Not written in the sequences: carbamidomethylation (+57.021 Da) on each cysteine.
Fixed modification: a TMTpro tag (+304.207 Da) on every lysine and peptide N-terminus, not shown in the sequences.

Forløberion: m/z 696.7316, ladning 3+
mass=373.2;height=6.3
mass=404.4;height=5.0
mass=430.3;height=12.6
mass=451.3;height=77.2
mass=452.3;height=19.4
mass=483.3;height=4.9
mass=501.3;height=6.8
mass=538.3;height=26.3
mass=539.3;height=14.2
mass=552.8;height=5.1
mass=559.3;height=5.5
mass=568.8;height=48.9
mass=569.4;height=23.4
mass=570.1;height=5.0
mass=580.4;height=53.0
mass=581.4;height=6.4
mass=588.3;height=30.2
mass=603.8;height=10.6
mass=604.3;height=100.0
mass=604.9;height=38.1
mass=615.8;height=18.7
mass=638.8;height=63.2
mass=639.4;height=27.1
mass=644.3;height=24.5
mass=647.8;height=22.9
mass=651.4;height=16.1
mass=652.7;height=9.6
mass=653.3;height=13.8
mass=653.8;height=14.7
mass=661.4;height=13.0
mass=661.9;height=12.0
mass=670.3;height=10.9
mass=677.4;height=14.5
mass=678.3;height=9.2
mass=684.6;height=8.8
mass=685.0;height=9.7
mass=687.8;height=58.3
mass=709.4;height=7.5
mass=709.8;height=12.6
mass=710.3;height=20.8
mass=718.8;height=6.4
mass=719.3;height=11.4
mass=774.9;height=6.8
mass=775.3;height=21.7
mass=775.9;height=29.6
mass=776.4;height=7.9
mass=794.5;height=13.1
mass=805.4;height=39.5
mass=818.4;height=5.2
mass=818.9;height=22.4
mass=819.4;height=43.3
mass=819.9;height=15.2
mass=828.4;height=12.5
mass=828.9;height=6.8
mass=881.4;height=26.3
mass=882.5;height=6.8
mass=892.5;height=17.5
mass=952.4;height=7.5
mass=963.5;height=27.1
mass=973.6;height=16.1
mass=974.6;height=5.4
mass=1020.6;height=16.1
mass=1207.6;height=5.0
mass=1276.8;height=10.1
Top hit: VIGLTGQYASVDEK (very strong, 99%)
Calculated monoisotopic mass: 2087.1760 Da
Cleavages seen: 7 of 13
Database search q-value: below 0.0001
Order taken from the database: I2-Q7, V11-D12
Peak assignments: 404.4 is b(1); 451.3 is y(1); 452.3 is y(1) 13C; 568.8 is b(8)^2; 580.4 is y(2); 581.4 is y(2) 13C; 604.3 is b(9)^2; 638.8 is b(10)-H2O^2; 647.8 is b(10)^2; 677.4 is y(3)-H2O; 794.5 is y(4); 819.4 is b(13)^2; 881.4 is y(5); 882.5 is y(5) 13C; 952.4 is y(6); 973.6 is b(7); 974.6 is b(7) 13C; 1207.6 is b(9); 1276.8 is b(10)-H2O

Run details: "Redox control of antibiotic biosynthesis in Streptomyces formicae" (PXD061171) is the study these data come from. organism=Streptomyces formicae. Conditions of this sample: material: whole-cell biomass; medium: SFM agar; time: 5 days growth. The protease here was trypsin. Tandem mass spectra were obtained on Orbitrap Eclipse by means of CID fragmentation. The fragment scans are low resolution (about ±0.5 m/z).